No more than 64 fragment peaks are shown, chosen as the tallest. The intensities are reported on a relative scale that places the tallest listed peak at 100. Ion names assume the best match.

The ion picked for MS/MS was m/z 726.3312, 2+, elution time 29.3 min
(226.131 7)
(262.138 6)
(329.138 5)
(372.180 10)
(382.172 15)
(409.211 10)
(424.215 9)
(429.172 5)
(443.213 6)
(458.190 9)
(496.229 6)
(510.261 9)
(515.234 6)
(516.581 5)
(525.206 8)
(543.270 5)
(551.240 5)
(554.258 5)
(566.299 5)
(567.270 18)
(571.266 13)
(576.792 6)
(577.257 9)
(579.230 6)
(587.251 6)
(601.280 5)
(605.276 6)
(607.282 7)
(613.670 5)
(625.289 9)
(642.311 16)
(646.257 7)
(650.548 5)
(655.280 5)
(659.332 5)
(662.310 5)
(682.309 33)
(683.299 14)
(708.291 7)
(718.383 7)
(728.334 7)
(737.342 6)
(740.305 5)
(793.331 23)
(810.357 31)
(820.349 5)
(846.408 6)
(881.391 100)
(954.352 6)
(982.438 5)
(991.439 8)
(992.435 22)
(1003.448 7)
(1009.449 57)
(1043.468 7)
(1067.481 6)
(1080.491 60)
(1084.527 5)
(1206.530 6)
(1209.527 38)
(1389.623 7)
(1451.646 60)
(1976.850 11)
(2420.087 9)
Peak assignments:
- y2, 262.138
- y3, 409.211
- y4, 510.261
- y5, 567.270
- y6, 682.309
- y10, 1080.491
- y11, 1209.527
- y11 2+, 605.276
- b3, 372.180
- b10, 1043.468
Peptide call: ELEVQ[-17.0265]STDGTFDK (tentative, 60%)

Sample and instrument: Enzymatic digestion was performed using trypsin. Note that the instrument was timsTOF Pro.